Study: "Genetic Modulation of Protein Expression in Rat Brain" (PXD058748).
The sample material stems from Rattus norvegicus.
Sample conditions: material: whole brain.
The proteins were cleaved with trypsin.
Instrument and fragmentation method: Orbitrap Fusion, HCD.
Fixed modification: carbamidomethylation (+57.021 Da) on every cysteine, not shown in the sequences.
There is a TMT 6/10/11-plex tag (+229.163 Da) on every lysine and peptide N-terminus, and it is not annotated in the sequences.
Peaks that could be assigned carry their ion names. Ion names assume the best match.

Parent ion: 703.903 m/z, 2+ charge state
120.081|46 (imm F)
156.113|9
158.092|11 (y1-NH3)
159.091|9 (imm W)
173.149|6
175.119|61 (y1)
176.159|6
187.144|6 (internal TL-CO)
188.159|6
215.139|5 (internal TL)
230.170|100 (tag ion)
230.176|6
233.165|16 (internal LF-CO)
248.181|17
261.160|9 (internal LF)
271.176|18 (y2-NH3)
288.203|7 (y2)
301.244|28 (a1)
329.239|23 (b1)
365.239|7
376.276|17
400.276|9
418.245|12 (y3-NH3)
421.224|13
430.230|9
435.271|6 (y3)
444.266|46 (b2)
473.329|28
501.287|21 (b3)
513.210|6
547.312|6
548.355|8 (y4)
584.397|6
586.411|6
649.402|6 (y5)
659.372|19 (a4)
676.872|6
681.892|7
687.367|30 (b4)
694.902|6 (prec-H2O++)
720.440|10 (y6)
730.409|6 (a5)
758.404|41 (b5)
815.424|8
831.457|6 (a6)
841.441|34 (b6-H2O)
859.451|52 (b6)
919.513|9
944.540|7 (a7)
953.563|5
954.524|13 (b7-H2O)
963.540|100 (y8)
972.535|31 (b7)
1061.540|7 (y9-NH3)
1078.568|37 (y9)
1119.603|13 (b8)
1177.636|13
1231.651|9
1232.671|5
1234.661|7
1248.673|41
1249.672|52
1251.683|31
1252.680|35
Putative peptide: VDGWATLFLR
Confidence in the match: 0.99
PTMs: only the fixed ones
Calculated mass: 1405.7921 Da
Matched intensity: 69%
Bonds covered: 9 of 9
Observed mass: 1405.791 Da